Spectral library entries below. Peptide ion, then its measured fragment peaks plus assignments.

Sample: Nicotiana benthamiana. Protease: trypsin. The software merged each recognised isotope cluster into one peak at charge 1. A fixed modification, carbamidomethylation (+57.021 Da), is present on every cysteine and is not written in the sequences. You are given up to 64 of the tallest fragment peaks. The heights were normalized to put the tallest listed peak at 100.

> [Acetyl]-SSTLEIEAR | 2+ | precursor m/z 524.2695
{101.071, 4}
{102.055, 5} a_1
{110.071, 2}
{115.087, 2}
{116.071, 2}
{120.081, 6}
{129.102, 5}
{130.050, 8} b_1
{133.061, 5}
{136.076, 10}
{143.081, 11}
{143.118, 6}
{147.112, 3}
{153.066, 2}
{158.093, 2} y_1-NH3
{161.092, 5}
{171.076, 4}
{173.128, 7}
{175.119, 12} y_1
{181.061, 3}
{187.144, 8} internal TL-CO
{189.087, 4} a_2
{197.128, 4} internal TL-H2O
{199.071, 9} b_2-H2O
{199.180, 3}
{201.124, 2}
{215.139, 7} internal TL
{226.118, 4}
{229.130, 2} y_2-NH3
{238.155, 5}
{243.134, 5} internal LE
{246.156, 26} y_2
{247.108, 4}
{254.114, 9}
{264.098, 7}
{265.118, 5}
{272.124, 5}
{282.108, 25}
{284.160, 3}
{300.119, 43} b_3-H2O
{318.129, 11} b_3
{367.198, 3}
{370.198, 3}
{375.199, 17} y_3
{378.711, 20}
{395.192, 4}
{413.203, 13} b_4-H2O
{431.214, 5} b_4
{488.283, 44} y_4
{531.303, 6}
{599.314, 10} y_5-H2O
{617.324, 100} y_5
{659.363, 3}
{666.340, 2}
{701.398, 2}
{730.409, 64} y_6
{756.415, 15}
{831.456, 14} y_7
{848.466, 4}
{882.465, 14}
{900.478, 3} y_8-H2O
{918.489, 4} y_8
{963.492, 7}
{993.501, 4}
Estimated probability: 0.99

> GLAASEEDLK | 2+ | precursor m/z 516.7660
{115.086, 1}
{129.102, 3} y_1-H2O
{130.086, 2} y_1-NH3
{143.118, 10} a_2
{147.113, 5} y_1
{157.097, 5}
{167.081, 4}
{171.113, 6} b_2
{173.128, 2}
{175.119, 2}
{185.092, 8}
{187.107, 3}
{215.102, 1}
{242.150, 3} b_3
{258.160, 1}
{260.196, 1} y_2
{266.151, 3}
{286.140, 1}
{341.182, 1}
{369.199, 1}
{419.240, 2}
{602.366, 1}
{647.361, 1}
{691.449, 2}
{720.340, 5} y_6
{748.471, 16}
{774.489, 2}
{786.449, 4}
{791.377, 5} y_7
{817.466, 2}
{847.539, 13}
{857.523, 2}
{859.504, 1}
{862.414, 8} y_8
{885.517, 5}
{934.570, 1}
{960.586, 6}
{1013.612, 5}
{1031.623, 100}
Estimated probability: 0.99

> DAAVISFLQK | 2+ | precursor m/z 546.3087
{101.071, 9} Q immonium
{102.055, 4}
{110.071, 5}
{120.081, 19} F immonium
{127.050, 6}
{128.107, 4}
{129.102, 10} y_1-H2O
{130.086, 7} y_1-NH3
{133.061, 9}
{136.075, 4}
{143.118, 17} internal AV-CO
{147.113, 17} y_1
{159.076, 42} a_2
{159.091, 6}
{171.113, 8} internal AV
{173.055, 5}
{175.119, 9}
{185.165, 5}
{187.071, 83} b_2
{201.123, 4} internal IS
{205.097, 4}
{213.087, 9}
{215.138, 4}
{225.196, 4}
{235.107, 6} internal SF
{242.150, 8} internal LQ
{257.161, 6} y_2-H2O
{258.108, 98} b_3
{258.144, 9} y_2-NH3
{268.165, 4}
{275.171, 12} y_2
{276.065, 8}
{291.166, 5}
{329.180, 11} a_4
{348.191, 7} internal ISF
{357.176, 20} b_4
{388.254, 11} y_3
{404.250, 5}
{433.244, 4}
{461.275, 4} internal ISFL
{476.249, 3} internal SFLQ
{517.335, 5}
{522.267, 4}
{535.323, 10} y_4
{587.297, 6}
{589.331, 4}
{599.423, 8}
{600.333, 8}
{619.417, 8}
{622.355, 54} y_5
{630.418, 5}
{682.299, 7}
{686.362, 4}
{712.504, 10}
{735.438, 100} y_6
{795.378, 5}
{816.496, 9} y_7-H2O
{834.507, 39} y_7
{849.566, 8}
{905.544, 25} y_8
{919.563, 5}
{977.624, 5}
{1090.602, 12}
{1090.708, 22}
Estimated probability: 0.99